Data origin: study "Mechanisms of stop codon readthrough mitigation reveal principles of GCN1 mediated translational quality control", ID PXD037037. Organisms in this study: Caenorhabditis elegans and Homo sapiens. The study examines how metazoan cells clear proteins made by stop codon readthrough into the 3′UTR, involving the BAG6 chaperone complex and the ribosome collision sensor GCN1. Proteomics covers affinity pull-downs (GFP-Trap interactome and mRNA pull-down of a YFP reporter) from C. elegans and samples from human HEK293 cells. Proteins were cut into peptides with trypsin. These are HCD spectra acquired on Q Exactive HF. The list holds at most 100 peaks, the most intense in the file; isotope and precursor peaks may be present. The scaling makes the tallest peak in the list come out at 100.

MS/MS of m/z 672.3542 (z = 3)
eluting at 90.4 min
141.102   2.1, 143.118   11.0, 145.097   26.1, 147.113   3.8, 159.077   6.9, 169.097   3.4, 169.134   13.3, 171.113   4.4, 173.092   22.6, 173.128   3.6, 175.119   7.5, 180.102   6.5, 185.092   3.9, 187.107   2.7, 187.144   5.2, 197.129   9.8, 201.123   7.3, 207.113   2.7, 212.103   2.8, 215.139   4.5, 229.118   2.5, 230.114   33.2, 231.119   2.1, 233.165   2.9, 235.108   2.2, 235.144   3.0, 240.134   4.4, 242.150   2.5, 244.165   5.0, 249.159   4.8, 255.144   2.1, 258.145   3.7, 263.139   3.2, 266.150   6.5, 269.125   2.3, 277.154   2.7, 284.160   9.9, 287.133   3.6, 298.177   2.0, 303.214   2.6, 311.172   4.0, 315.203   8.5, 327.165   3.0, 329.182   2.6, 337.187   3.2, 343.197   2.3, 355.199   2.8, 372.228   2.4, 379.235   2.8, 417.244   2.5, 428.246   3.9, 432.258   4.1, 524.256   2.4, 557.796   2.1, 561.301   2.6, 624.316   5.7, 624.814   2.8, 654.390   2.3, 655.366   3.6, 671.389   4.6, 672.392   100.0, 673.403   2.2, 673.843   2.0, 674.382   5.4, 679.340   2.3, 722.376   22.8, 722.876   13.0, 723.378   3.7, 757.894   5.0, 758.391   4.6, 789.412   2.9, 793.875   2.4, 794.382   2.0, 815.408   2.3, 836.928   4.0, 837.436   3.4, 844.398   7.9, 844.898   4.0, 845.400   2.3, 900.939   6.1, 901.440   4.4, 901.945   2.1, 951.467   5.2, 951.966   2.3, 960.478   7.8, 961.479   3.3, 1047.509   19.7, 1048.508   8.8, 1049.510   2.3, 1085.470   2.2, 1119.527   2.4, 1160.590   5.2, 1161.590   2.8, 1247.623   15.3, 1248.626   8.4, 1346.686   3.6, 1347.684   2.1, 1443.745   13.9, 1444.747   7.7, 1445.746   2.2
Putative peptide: TAGISAAPVSISGNDLEERK [confident]
PTMs: none | Elemental formula: C84H143N25O32 | Precursor mass error: +3.8 ppm | Explained intensity: 61% | Source protein: MICOS complex subunit MIC19 (chch-3, Q21551) | Residues: 84-103 | Protein's organism: Caenorhabditis elegans | Precursor neutral mass: 2014.041 Da | Order not fixed by the main ion series: T1-A2, S5-A6, G13-N14
Identified fragments: 141.10 is int(AP-28), 143.12 is int(GI-28), 145.10 is a2, 147.11 is y1, 159.08 is int(SA), 169.10 is int(AP), 169.13 is int(PV-28), 171.11 is int(GI), 173.09 is b2, 173.13 is int(IS-28), 187.11 is int(VS), 197.13 is int(PV), 201.12 is int(IS), 212.10 is b3-18, 229.12 is int(DL), 230.11 is b3, 231.12 is b3 isotope, 240.13 is int(AAP), 242.15 is int(AGI), 258.15 is int(GIS), 266.15 is int(PVS-18), 284.16 is int(PVS), 303.21 is y2, 315.20 is a4, 327.17 is int(SAAP), 329.18 is y5-17(2+), 343.20 is b4, 355.20 is int(APVS), 432.26 is y3, 524.26 is y9(2+), 561.30 is y4, 624.32 is y11(2+), 624.81 is y11(2+) isotope, 674.38 is y5, 722.38 is y13(2+), 722.88 is y13(2+) isotope, 723.38 is y13(2+) 2nd isotope, 757.89 is y14(2+), 758.39 is y14(2+) isotope, 789.41 is y6, 836.93 is y16(2+), 837.44 is y16(2+) isotope, 960.48 is y8, 961.48 is y8 isotope, 1047.51 is y9, 1048.51 is y9 isotope, 1049.51 is y9 2nd isotope, 1160.59 is y10, 1161.59 is y10 isotope, 1247.62 is y11, 1248.63 is y11 isotope, 1346.69 is y12, 1347.68 is y12 isotope, 1443.75 is y13, 1444.75 is y13 isotope, 1445.75 is y13 2nd isotope